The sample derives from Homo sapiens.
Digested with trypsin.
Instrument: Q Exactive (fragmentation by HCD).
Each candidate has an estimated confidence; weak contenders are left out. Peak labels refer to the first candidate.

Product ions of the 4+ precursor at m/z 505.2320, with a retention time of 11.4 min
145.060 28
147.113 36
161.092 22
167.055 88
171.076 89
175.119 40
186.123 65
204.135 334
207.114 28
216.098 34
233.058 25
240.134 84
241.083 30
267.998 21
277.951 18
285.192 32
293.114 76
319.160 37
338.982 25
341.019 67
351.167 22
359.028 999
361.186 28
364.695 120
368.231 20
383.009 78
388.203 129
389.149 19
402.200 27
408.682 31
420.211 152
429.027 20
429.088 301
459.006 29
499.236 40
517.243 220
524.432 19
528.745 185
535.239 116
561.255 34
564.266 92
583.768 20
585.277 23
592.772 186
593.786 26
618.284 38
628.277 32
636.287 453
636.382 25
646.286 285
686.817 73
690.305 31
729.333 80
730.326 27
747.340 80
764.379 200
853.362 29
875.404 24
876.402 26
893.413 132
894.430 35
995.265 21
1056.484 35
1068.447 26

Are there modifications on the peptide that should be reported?
No, none.

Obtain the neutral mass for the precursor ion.
Computed: 2016.899 Da. Method: (m/z − 1.00728) × 4.

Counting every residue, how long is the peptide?
Residues: 19.

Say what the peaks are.
636.287 -> y6; 204.135 -> y2; 646.286 -> b6; 517.243 -> b5; 764.379 -> y7; 592.772 -> y11++; 528.745 -> y9++; 420.211 -> y4; 893.413 -> y8; 388.203 -> b4; 535.239 -> y5; 564.266 -> y10++; 747.340 -> b7; 729.333 -> b7-H2O; 293.114 -> internal-YE; 686.817 -> y13++; 186.123 -> b2; 499.236 -> b5-H2O; 319.160 -> y3; 147.113 -> y1; 1056.484 -> y9; 216.098 -> internal-SGA; 628.277 -> b6-H2O; 285.192 -> b3; 408.682 -> b8-H2O++; 145.060 -> internal-SG; 402.200 -> y4-H2O; 876.402 -> y8-NH3; 233.058 -> internal-CE; 875.404 -> y8-H2O; 583.768 -> y11-H2O++; 389.149 -> internal-GVCE

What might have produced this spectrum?
1) KGVCEETSGAYEKTDTDGK (0.99)

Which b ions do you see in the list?
b2, b3, b4, b5, b6 and b7.

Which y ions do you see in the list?
y1, y2, y3, y4, y5, y6, y7, y8, y9, y10, y11 and y13.

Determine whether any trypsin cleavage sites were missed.
2 missed, following K1 and K13.

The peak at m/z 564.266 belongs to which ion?
The identity of the m/z 564.266 peak is y10++: the last 10 residues (AYEKTDTDGK), charge 2+.